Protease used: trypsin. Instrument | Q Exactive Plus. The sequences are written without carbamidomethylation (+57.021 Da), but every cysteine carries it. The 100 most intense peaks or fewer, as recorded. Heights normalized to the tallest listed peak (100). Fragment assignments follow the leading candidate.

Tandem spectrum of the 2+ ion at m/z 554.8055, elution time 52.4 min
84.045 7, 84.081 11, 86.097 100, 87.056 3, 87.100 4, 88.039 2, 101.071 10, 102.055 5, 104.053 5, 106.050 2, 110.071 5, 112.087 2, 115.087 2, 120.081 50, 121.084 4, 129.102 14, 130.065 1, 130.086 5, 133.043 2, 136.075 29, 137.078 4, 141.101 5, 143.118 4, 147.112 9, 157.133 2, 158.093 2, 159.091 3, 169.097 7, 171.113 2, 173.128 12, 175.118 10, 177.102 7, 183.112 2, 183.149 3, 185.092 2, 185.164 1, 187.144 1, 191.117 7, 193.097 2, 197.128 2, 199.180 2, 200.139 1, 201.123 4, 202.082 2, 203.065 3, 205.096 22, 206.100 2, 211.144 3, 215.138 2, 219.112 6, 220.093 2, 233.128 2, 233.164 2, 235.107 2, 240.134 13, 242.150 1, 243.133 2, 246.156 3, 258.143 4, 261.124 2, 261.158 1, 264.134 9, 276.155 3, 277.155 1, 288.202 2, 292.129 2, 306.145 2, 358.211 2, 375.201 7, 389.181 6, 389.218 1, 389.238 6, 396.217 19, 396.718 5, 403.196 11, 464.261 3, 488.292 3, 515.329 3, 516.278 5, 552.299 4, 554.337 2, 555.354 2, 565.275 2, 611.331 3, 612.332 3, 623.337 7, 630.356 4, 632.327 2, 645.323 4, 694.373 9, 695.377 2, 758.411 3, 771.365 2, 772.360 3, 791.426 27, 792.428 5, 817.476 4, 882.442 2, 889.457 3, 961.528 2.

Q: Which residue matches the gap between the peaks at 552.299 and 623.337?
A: Gap 71.038: alanine (A), residue mass 71.037.

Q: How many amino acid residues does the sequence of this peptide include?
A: Its length is 10 residues.

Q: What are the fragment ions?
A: 84.045 imm E-H2O, 84.081 imm K-NH3, 86.097 imm L/I, 87.100 imm L/I iso1, 102.055 imm E, 120.081 imm F, 121.084 imm F iso1, 129.102 y1-H2O, 130.086 y1-NH3, 136.075 imm Y, 137.078 imm Y iso1, 141.101 internal-PA-CO, 143.118 internal-GL-CO, 147.112 y1, 169.097 internal-PA, 171.113 internal-GL, 177.102 a2, 183.149 internal-LP-CO, 205.096 b2, 206.100 b2 iso1, 211.144 internal-LP, 215.138 internal-LE-CO, 235.107 internal-AY, 240.134 internal-PAA, 243.133 internal-LE, 258.143 y2-H2O, 276.155 y2, 277.155 internal-YL, 306.145 internal-AAY, 389.238 y3, 396.217 y7 2+, 396.718 y7 2+ iso1, 403.196 internal-PAAY, 516.278 internal-PAAYL, 552.299 y4, 623.337 y5, 645.323 internal-PAAYLE, 694.373 y6, 695.377 y6 iso1, 791.426 y7, 792.428 y7 iso1, 961.528 y9

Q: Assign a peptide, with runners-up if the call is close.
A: FGLPAAYLEK, 99%